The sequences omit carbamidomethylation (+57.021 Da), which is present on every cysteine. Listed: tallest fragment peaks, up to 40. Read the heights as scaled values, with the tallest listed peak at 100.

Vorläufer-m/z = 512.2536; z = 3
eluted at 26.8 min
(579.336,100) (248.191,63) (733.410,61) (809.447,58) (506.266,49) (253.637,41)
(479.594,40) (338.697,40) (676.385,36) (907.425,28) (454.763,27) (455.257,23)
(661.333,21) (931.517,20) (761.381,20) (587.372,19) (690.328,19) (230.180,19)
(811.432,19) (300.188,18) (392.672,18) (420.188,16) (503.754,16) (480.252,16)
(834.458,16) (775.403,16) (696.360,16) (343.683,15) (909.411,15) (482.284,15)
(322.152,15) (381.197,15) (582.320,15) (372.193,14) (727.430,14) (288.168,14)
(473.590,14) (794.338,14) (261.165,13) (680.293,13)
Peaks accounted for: 482.284 y4, 579.336 y5, 676.385 y6, 338.697 y6^2, 733.410 y7, 834.458 y8, 931.517 y9, 300.188 b2, 261.165 y2-NH3, 506.266 b4-H3PO4, 253.637 b4-H3PO4^2, 392.672 b6-H2O^2, 381.197 b7-H3PO4^2, 479.594 parent-H3PO4^3
Ranked matches:
  HR[Label:13C(6)]HS[Phospho]PTGPPGFPR[Label:13C(6)], near certain, 99%
Modifications: a heavy SILAC label on R2, phosphorylation on S4 and a heavy SILAC label on R13
Cleavages seen: 7 of 12
From protein: RNA-binding protein 10 (RBM10, P98175)
Position in protein: 86-98
Precursor neutral mass: 1533.739 Da
Order taken from the database: H1-R2, H3-S4, G10-R13

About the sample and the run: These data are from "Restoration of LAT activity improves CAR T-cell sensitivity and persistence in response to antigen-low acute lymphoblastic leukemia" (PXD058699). Sample: Homo sapiens. Sample details: strain: Jurkat (CD22BBz CAR clone) co-incubated with NALM6; material: cells; time: 15 min co-incubation; extract: phosphopeptides (TiO2 and Fe-NTA enrichment); fraction: high pH fraction 6. Protease used: trypsin. Instrument and fragmentation method: Q Exactive HF-X, HCD.